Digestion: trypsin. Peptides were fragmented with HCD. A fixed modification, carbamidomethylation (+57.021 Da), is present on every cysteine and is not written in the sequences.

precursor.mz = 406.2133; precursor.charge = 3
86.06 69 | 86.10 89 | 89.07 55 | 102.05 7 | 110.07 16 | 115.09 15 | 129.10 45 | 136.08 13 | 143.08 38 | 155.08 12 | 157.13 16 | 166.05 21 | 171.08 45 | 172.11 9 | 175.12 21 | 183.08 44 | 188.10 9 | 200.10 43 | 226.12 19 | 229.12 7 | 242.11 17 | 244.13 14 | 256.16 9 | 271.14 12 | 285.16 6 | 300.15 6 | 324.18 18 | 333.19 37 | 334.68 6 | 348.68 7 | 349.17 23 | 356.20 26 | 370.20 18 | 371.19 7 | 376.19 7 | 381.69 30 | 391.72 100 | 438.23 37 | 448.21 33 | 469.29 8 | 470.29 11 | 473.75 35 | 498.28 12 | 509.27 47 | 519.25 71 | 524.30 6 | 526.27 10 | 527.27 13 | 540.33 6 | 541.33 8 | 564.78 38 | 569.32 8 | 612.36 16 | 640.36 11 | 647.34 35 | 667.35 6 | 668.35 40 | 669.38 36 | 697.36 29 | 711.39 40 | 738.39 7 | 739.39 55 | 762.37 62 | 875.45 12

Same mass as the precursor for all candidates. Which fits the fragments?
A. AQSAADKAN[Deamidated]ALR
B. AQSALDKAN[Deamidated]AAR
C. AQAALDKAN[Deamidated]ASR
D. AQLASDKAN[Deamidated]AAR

AQAALDKAN[Deamidated]ASR, option C. Totals of matched b and y ions: 3 for A, 3 for B, 14 for C and 3 for D.

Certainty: 99%
Matched peaks:
86.10  immonium L/I
519.25  y5
762.37  y7
509.27  y10(2+)
183.08  b2-17
200.10  b2
564.78  y11-17(2+)
143.08  int(AA)
333.19  y3
438.23  y8(2+)
473.75  y9(2+)
647.34  y6
448.21  y4
381.69  y7(2+)
175.12  y1
324.18  y6(2+)
115.09  int(AA-28)
244.13  int(DK)
271.14  b3
875.45  y8
172.11  a2
256.16  int(AAL)
371.19  int(AALD)
229.12  int(LD)
300.15  int(ALD)